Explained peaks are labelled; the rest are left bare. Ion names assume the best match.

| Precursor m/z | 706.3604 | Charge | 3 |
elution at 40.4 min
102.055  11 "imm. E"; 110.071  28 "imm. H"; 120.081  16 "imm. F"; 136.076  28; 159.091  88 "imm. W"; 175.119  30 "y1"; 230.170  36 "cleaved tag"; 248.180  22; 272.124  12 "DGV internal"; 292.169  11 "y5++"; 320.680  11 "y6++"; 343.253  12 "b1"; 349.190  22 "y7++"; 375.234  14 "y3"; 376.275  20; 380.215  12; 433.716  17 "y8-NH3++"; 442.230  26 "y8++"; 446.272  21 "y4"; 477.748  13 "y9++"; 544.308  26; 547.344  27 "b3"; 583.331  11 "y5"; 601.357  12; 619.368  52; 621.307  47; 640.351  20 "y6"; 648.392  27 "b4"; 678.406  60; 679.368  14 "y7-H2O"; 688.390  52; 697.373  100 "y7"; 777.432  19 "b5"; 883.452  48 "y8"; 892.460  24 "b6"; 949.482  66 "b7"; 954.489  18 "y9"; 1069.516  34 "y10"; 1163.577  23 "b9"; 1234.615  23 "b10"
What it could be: {"(+229.16)-IGFTEDGVDAWGGHASLR": "99%"}
Mods: a TMT 6/10/11-plex tag on the N-terminus
Elemental formula: C91[13C]4H142N25[15N]O29
Theoretical neutral mass: 2116.0541 Da
Matched intensity: 71%
Bonds covered: 15 of 17
Observed mass: 2116.059 Da

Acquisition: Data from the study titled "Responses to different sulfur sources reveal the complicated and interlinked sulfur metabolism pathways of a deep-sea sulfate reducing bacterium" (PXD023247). Source species: Oceanidesulfovibrio marinus. Recorded for this sample: run type: fraction series; strain: CS1; material: cells. The peptides come from proteins digested with trypsin. Fragmentation: HCD; instrument: Q Exactive Plus.